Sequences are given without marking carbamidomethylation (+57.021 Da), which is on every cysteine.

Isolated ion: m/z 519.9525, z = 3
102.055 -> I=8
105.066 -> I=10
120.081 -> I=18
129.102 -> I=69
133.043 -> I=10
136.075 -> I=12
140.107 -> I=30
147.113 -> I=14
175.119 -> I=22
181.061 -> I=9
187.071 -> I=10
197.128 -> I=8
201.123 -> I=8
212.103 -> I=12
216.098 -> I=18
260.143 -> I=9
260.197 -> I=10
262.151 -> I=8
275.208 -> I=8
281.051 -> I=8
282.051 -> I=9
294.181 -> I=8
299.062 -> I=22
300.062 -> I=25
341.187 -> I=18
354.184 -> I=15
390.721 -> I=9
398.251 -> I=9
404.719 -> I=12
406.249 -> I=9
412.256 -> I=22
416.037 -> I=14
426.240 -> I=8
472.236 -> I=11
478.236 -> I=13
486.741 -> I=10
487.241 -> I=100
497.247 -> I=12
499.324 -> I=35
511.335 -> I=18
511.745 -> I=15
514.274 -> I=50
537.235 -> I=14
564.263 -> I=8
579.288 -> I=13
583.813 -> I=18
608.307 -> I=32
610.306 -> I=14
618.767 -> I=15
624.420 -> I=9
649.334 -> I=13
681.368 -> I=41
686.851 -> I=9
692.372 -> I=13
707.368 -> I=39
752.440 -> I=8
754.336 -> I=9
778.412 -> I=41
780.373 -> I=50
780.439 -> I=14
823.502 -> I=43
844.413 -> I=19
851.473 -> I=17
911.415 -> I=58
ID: RPQDK[Propionyl]VAVSDMKK
Confidence: 0.90
Chemical formula: C66H116N20O21S | Monoisotopic mass: 1556.8345 Da | Mass error: +0.8 ppm | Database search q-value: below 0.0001
Peak assignments: y(1)-H2O = 129.102 | y(1) = 147.113 | y(2) = 275.208 | b(5)++ = 341.187 | b(6)++ = 390.721 | y(3) = 406.249 | b(7)++ = 426.240 | b(4) = 497.247 | parent-NH3+++ = 514.274 | y(5) = 608.307 | b(5) = 681.368 | y(12)-H2O++ = 692.372 | a(6) = 752.440 | y(7) = 778.412 | b(6) = 780.439 | b(7) = 851.473

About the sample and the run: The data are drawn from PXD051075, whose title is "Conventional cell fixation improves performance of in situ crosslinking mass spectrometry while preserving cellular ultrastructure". The study's record names Escherichia coli and Homo sapiens. Protease for the digest: trypsin. The spectra come from Orbitrap Eclipse, and fragmentation was by HCD.